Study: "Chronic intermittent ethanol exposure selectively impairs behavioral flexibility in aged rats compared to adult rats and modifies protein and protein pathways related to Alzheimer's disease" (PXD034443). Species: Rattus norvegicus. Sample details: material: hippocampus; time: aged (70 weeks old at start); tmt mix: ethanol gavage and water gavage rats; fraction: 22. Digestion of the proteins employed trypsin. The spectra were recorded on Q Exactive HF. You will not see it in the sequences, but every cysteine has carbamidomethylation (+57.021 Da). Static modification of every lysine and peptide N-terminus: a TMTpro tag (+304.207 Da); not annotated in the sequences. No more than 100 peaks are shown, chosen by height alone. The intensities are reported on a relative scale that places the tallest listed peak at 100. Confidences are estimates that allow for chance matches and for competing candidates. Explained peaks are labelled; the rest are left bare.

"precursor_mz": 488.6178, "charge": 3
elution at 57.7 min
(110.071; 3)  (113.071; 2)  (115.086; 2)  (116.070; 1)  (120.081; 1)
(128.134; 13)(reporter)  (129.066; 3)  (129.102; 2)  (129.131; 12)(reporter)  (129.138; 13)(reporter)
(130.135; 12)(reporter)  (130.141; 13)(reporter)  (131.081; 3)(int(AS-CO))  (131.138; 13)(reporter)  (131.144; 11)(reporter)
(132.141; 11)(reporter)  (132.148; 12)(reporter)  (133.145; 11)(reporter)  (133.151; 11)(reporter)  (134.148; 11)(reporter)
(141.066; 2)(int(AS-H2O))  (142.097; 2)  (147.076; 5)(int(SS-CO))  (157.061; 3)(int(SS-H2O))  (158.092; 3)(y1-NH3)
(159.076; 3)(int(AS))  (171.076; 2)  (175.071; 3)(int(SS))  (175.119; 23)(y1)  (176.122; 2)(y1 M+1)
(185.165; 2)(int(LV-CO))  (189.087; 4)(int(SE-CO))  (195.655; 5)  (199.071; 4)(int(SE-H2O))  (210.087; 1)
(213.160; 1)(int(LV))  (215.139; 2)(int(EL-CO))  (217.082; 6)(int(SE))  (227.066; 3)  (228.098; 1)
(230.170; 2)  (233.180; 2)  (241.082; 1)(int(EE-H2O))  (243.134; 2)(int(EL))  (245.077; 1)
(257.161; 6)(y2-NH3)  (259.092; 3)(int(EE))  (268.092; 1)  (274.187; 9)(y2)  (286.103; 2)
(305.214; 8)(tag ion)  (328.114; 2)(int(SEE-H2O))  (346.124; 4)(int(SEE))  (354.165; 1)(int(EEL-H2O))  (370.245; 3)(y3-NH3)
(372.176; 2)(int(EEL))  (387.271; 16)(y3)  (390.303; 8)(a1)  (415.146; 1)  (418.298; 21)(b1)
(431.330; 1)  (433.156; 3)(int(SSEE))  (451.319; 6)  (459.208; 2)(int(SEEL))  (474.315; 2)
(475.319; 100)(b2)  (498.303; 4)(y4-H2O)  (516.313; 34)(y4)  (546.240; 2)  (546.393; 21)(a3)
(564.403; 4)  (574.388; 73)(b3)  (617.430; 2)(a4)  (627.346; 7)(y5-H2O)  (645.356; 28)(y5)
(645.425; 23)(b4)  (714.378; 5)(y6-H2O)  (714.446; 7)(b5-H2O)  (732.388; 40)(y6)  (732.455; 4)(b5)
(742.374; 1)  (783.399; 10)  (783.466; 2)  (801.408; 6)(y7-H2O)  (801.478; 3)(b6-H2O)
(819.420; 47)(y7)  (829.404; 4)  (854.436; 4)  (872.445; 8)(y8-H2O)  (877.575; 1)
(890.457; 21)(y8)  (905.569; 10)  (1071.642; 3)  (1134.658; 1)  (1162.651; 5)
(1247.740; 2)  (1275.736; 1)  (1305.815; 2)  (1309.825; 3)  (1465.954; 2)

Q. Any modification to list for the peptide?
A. No, there is none to report.

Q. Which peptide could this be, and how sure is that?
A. IGVASSEELVR
Conf.: high, 99%
Alternative assignments: nothing close

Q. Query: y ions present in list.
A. y1, y2, y3, y4, y5, y6, y7 and y8.